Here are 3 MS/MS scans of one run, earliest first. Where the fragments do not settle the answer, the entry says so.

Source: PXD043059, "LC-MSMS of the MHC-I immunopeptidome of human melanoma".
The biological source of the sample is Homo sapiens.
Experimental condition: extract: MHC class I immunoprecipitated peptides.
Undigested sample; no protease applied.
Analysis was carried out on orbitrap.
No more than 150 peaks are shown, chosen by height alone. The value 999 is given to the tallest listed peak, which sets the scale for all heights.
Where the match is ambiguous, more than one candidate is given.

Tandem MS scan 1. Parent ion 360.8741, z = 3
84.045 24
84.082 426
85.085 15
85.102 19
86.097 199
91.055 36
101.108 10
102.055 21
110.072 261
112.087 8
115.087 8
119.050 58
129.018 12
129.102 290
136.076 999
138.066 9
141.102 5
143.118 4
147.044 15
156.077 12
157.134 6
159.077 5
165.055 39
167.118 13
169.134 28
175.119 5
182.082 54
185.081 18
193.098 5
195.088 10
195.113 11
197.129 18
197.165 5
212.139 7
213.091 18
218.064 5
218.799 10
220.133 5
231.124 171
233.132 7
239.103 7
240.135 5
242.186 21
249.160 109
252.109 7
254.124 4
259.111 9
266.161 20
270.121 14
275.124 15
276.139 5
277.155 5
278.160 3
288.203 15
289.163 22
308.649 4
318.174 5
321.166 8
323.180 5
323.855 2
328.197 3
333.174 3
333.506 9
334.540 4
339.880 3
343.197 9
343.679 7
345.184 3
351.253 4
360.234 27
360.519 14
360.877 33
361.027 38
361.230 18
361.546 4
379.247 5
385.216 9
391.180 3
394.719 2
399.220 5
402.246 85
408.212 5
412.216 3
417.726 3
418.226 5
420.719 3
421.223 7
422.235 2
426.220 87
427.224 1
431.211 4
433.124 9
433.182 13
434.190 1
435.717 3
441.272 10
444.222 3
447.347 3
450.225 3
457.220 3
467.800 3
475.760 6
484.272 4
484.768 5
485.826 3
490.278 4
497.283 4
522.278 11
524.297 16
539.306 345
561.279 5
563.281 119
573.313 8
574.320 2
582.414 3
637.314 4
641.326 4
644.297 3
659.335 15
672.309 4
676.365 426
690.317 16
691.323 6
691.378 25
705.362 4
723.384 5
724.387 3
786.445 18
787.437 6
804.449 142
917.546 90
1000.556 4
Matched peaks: none made
Proposed sequence: no peptide assigned

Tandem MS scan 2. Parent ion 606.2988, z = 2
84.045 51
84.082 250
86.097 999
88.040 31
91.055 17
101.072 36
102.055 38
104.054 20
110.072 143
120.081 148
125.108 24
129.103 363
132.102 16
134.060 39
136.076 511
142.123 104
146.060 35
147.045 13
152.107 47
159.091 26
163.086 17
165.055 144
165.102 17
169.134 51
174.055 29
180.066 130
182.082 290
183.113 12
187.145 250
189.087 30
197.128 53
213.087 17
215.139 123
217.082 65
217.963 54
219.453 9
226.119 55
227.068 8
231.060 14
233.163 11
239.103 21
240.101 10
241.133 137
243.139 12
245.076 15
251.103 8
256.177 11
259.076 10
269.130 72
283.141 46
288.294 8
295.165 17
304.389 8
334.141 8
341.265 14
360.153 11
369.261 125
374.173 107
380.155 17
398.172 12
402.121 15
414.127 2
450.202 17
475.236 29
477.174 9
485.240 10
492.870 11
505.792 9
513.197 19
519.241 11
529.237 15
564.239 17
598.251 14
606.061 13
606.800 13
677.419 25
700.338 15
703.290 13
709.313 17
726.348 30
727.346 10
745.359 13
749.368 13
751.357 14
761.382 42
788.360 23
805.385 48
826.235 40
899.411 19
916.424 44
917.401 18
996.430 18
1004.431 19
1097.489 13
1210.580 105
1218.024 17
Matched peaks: none made
Proposed sequence: none found

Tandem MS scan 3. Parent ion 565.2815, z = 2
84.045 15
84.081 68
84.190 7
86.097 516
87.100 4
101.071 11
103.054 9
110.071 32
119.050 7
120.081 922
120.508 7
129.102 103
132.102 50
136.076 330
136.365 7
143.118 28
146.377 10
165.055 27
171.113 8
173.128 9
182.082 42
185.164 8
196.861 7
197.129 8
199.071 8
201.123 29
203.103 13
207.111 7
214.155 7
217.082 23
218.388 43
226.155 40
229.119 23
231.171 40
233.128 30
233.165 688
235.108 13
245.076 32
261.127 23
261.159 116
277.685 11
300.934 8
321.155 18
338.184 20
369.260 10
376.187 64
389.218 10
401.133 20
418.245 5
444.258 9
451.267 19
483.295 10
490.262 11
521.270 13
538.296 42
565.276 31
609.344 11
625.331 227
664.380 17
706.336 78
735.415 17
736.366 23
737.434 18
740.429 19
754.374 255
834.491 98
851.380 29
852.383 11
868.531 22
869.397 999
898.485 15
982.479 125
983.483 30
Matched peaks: none made
Proposed sequence: none found